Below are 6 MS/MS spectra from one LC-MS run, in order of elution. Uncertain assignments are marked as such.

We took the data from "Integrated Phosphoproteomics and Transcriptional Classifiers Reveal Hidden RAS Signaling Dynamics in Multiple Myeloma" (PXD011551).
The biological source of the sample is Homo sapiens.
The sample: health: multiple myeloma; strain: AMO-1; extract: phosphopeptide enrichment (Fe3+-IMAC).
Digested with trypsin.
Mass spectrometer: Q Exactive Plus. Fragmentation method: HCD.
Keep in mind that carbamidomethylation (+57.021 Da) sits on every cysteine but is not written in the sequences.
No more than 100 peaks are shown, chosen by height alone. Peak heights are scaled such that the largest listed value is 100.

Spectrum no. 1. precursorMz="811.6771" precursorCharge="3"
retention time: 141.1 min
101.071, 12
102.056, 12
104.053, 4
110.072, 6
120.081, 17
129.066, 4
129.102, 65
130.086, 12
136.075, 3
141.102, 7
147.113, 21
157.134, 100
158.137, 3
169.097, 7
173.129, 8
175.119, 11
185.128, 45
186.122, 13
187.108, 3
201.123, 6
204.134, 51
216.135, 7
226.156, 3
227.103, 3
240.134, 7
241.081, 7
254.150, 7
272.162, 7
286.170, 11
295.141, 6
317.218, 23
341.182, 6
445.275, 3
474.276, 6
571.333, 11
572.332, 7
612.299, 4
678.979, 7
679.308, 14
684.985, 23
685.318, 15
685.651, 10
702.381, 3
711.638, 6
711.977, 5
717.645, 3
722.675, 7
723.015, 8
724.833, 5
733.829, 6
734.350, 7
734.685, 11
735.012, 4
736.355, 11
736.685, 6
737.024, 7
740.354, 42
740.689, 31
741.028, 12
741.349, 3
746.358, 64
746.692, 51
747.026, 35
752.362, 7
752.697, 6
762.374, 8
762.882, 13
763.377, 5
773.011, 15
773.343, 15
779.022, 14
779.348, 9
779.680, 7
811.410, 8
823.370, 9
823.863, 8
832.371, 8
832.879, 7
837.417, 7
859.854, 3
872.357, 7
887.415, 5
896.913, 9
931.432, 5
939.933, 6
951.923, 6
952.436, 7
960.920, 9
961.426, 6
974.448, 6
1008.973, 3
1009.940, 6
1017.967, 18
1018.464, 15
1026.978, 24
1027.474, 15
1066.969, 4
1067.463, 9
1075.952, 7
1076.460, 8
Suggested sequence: ALSSSKQS(ph)S(ph)SSRDDNMFQIGK 0.35; or ALSSSKQS(ph)SSS(ph)RDDNMFQIGK 0.25; or ALSSSKQS(ph)SS(ph)SRDDNMFQIGK 0.20; or another sequence or form 0.20
Same sequence; the site is what is uncertain.
Species: Homo sapiens
Explained peaks (best match): y1 (147.113); y2 (204.134); y3 (317.218); y4 (445.275); y7 (837.417); y9 (1067.463); y10 2+ (612.299); b2 (185.128); b3 (272.162); b7 (702.381); y1-H2O (129.102); y1-NH3 (130.086); y2-H2O (186.122); y2-NH3 (187.108); y13-H3PO4 2+ (733.829); y19-H3PO4 2+ (1075.952); b3-H2O (254.150); b4-H2O (341.182); b16-H3PO4 2+ (872.357); a2 (157.134); p-H3PO4 3+ (779.022); Imm-Q (101.071); Imm-M (104.053); Imm-F (120.081); a2 iso1 (158.137); y19-H3PO4 2+ iso1 (1076.460)

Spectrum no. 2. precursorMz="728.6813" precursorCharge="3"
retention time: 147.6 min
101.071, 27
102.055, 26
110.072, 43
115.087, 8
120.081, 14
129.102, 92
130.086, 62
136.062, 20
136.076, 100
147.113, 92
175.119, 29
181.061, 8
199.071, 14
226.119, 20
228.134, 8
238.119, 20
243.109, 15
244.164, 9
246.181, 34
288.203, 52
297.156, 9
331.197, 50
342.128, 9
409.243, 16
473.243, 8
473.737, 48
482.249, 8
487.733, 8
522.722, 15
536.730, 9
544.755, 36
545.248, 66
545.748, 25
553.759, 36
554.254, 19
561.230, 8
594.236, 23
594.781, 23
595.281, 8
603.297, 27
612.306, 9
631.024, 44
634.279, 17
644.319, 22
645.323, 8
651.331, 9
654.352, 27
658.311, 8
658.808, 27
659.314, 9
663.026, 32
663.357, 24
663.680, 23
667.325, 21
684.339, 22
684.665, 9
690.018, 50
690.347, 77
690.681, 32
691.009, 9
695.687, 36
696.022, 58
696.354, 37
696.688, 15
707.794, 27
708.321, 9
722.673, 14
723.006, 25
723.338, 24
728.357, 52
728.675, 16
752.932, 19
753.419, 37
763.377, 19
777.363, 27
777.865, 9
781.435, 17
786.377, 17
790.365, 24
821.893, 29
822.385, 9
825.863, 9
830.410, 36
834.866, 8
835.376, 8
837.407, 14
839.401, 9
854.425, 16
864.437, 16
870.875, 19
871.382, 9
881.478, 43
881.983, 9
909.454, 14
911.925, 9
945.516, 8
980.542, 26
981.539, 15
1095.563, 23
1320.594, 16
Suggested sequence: QNLS(ph)RSWHDVQVSSAYVK 0.60; or QNLSRS(ph)WHDVQVSSAYVK 0.40
Same sequence; the site is what is uncertain.
Species: Homo sapiens
Explained peaks (best match): y1 (147.113); y2 (246.181); y3 (409.243); y6 (654.352); y7 (753.419); y8 (881.478); y9 (980.542); y10 (1095.563); b2 (243.109); y1-H2O (129.102); y1-NH3 (130.086); y8-NH3 (864.437); b7-H3PO4 (854.425); b8-NH3 2+ (536.730); b9-H3PO4 2+ (553.759); b9-NH3 2+ (594.236); b10-H3PO4 2+ (603.297); b11-H3PO4 2+ (667.325); b11-NH3 2+ (707.794); b15-H3PO4 2+ (839.401); a1 (101.071); p-H3PO4 3+ (696.022); p-H2O 3+ (722.673); p-NH3 3+ (723.006); p 3+ (728.675); Imm-H (110.072); Imm-Y (136.076); p-H3PO4 3+ iso1 (696.354); p-H3PO4 3+ iso2 (696.688); p-NH3 3+ iso1 (723.338); y9 iso1 (981.539)

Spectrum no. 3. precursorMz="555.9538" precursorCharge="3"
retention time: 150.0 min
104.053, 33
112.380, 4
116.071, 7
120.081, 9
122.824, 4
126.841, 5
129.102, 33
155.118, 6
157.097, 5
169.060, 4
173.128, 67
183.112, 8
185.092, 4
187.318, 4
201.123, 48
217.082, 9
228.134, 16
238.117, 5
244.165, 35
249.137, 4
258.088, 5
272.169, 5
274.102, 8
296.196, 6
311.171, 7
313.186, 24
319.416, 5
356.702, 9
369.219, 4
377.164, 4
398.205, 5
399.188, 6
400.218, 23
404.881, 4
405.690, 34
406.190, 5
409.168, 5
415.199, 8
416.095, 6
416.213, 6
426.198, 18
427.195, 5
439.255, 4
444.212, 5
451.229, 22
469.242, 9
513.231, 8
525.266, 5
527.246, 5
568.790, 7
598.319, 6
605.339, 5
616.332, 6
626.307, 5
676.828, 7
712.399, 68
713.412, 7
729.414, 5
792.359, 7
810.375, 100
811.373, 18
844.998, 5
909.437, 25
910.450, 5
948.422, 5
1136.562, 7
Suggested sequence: LSLSEGGLVPSSKS(ph)PK 0.90
Mods: phosphorylation on S14
Mass error: +0.6 ppm
Species: Homo sapiens
Stretches of unproven order: L1-S2, S4-E5, G6-L8, P10-S14, P15-K16
Explained peaks: y2 (244.165); y7 (810.375); y7 2+ (405.690); y8 (909.437); y11 (1136.562); y11 2+ (568.790); y13 2+ (676.828); b2 (201.123); y1-H2O (129.102); y3-H3PO4 (313.186); y3-H3PO4 2+ (157.097); y7-H3PO4 (712.399); y7-H2O (792.359); y7-H3PO4 2+ (356.702); b2-H2O (183.112); b3-H2O (296.196); b7-H2O (626.307); a2 (173.128); int PS (185.092); int SE (217.082); int GGL (228.134); int SEG (274.102); int PSSK (400.218); y7 2+ iso1 (406.190); y7 iso1 (811.373)

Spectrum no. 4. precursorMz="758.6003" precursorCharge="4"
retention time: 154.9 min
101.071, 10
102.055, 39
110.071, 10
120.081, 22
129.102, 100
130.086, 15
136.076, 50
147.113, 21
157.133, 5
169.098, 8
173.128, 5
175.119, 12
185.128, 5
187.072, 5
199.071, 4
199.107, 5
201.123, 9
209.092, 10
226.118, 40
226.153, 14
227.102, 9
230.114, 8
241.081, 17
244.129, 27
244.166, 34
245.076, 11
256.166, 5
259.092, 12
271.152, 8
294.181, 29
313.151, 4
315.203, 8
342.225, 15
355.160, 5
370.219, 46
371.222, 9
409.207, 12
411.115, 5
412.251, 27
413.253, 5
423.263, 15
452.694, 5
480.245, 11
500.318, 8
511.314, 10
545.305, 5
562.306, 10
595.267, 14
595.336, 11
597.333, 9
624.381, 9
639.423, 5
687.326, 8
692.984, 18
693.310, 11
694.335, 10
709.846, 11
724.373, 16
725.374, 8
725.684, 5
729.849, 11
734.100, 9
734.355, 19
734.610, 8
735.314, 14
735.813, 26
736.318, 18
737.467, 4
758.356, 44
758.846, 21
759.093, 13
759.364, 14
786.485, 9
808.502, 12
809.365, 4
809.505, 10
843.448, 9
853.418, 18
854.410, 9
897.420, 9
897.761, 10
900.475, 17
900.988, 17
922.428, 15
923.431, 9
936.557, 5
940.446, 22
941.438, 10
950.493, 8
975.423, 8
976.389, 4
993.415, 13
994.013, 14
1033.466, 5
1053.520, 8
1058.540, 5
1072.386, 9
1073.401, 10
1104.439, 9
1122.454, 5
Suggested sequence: DKS(ph)FDDEESVDGNRPSSAASAFKVPAPK 0.45; or DKSFDDEES(ph)VDGNRPSSAASAFKVPAPK 0.35; or another sequence or form 0.20
Same sequence; the site is what is uncertain.
Explained peaks (best match): y1 (147.113); y2 (244.166); y3 (315.203); y4 (412.251); y5 (511.314); y5 2+ (256.166); y6 (639.423); y7 (786.485); y17 3+ (562.306); y18 2+ (900.475); b2 (244.129); y1-H2O (129.102); y1-NH3 (130.086); y2-H2O (226.153); b2-H2O (226.118); b2-NH3 (227.102); b3-H3PO4 (313.151); p-H3PO4 4+ (734.100); int SAA (230.114); Imm-E (102.055); Imm-F (120.081); y4 iso1 (413.253); p-H3PO4 4+ iso1 (734.355); p-H3PO4 4+ iso2 (734.610)

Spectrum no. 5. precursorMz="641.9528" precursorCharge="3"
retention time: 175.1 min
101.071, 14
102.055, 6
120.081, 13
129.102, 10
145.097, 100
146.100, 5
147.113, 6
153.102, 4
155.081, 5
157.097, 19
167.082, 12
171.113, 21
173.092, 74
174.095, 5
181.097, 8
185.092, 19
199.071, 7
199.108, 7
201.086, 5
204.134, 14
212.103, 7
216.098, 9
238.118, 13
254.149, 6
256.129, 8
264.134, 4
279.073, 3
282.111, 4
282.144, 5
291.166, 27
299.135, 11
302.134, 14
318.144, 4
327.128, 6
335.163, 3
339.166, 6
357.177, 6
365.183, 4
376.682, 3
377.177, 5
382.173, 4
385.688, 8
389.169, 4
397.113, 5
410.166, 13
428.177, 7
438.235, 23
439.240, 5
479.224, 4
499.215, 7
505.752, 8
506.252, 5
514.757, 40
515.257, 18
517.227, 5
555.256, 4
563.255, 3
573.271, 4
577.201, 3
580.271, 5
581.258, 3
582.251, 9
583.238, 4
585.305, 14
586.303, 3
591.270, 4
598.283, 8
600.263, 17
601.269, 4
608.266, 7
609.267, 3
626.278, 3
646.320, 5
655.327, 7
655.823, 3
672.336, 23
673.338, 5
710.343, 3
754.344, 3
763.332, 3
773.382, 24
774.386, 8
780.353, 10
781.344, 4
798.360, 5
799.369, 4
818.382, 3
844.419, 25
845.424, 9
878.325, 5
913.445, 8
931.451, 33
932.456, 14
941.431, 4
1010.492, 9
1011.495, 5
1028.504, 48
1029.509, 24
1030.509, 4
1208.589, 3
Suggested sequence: TAESQT(ph)PTPSATSFFSGK 0.98
Mods: phosphorylation on T6
Mass error: +3.5 ppm
Species: Homo sapiens
Stretches of unproven order: T6-T8
Explained peaks: y1 (147.113); y2 (204.134); y3 (291.166); y4 (438.235); y5 (585.305); y6 (672.336); y7 (773.382); y8 (844.419); y9 (931.451); y10 (1028.504); y10 2+ (514.757); y17 3+ (608.266); b2 (173.092); b3 (302.134); b4 (389.169); b5 (517.227); y1-H2O (129.102); y9-H2O (913.445); y10-H2O (1010.492); y10-H2O 2+ (505.752); y12-H2O (1208.589); y13-H3PO4 2+ (655.327); b2-H2O (155.081); b5-H2O (499.215); b6-H3PO4 (600.263); b8-H3PO4 (798.360); b8-H2O (878.325); a2 (145.097); int PS-CO (157.097); int PS-H2O (167.082); int PT-CO (171.113); int PT-H2O (181.097); int PS (185.092); int PT (199.108); int AE (201.086); int SQ (216.098); int PSA-H2O (238.118); int PSA (256.129); int T(ph)P (279.073); int TPSA (357.177); int SQT(ph) (397.113); Imm-Q (101.071); Imm-E (102.055); Imm-F (120.081); a2 iso1 (146.100); b2 iso1 (174.095); y4 iso1 (439.240); y10-H2O 2+ iso1 (506.252); y10 2+ iso1 (515.257); y5 iso1 (586.303); b6-H3PO4 iso1 (601.269); y13-H3PO4 2+ iso1 (655.823); y6 iso1 (673.338); y7 iso1 (774.386); b8-H3PO4 iso1 (799.369); y8 iso1 (845.424); y9 iso1 (932.456); y10-H2O iso1 (1011.495); y10 iso1 (1029.509); y10 iso2 (1030.509)

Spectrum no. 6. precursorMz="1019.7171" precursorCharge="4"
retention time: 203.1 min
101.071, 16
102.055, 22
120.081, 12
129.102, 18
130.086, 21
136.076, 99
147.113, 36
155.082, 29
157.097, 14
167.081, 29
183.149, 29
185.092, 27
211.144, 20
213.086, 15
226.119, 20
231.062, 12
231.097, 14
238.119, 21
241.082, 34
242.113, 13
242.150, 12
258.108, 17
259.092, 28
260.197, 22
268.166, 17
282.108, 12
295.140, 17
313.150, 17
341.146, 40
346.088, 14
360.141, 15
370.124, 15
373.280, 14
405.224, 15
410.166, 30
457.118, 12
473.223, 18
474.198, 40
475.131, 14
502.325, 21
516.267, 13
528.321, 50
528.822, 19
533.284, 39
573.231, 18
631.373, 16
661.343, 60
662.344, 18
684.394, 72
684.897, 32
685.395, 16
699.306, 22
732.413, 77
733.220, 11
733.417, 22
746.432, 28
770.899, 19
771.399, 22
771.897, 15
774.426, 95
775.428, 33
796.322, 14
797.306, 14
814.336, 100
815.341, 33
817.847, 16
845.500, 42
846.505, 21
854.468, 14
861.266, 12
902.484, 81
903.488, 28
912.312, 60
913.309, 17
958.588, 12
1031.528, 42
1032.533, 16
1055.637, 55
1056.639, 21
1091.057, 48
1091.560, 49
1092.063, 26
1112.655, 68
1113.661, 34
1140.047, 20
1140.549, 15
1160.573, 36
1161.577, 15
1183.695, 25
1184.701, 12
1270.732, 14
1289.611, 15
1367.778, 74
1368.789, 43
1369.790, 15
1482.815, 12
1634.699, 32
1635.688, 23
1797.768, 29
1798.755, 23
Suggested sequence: RTFQQIQEEEDDDYPGSYS(ph)PQDPSAGPLLTEELIK 0.75; or RTFQQIQEEEDDDYPGS(ph)YSPQDPSAGPLLTEELIK 0.25
Same sequence; the site is what is uncertain.
Species: Homo sapiens
Explained peaks (best match): y1 (147.113); y2 (260.197); y3 (373.280); y4 (502.325); y5 (631.373); y6 (732.413); y7 (845.500); y8 (958.588); y9 (1055.637); y9 2+ (528.321); y10 (1112.655); y11 (1183.695); y12 (1270.732); y13 (1367.778); y13 2+ (684.394); y14 (1482.815); y16 2+ (854.468); y21 2+ (1140.047); b3 (405.224); b4 (533.284); b5 (661.343); b6 (774.426); b7 (902.484); b8 (1031.528); b8 2+ (516.267); b9 (1160.573); b10 (1289.611); b13 (1634.699); b13 2+ (817.847); b14 (1797.768); y1-H2O (129.102); y1-NH3 (130.086); y21-H3PO4 2+ (1091.057); a6 (746.432); int PG (155.082); int PS-CO (157.097); int PS-H2O (167.081); int PL-CO (183.149); int PS (185.092); int PL (211.144); int DP (213.086); int PQ (226.119); int DD (231.062); int TE (231.097); int EE-H2O (241.082); int PGS (242.113); int QI (242.150); int QE (258.108); int EE (259.092); int GPL (268.166); int PSAG (313.150); int PQD (341.146); int DDD (346.088); int TEE (360.141); int LTEE (473.223); int EDDD (475.131); Imm-Q (101.071); Imm-E (102.055); Imm-F (120.081); Imm-Y (136.076); y9 2+ iso1 (528.822); b5 iso1 (662.344); y13 2+ iso1 (684.897); y13 2+ iso2 (685.395); y6 iso1 (733.417); b6 iso1 (775.428); y7 iso1 (846.505); b7 iso1 (903.488); b8 iso1 (1032.533); y9 iso1 (1056.639); y21-H3PO4 2+ iso1 (1091.560); y21-H3PO4 2+ iso2 (1092.063); y10 iso1 (1113.661); y21 2+ iso1 (1140.549); b9 iso1 (1161.577); y11 iso1 (1184.701); y13 iso1 (1368.789); y13 iso2 (1369.790)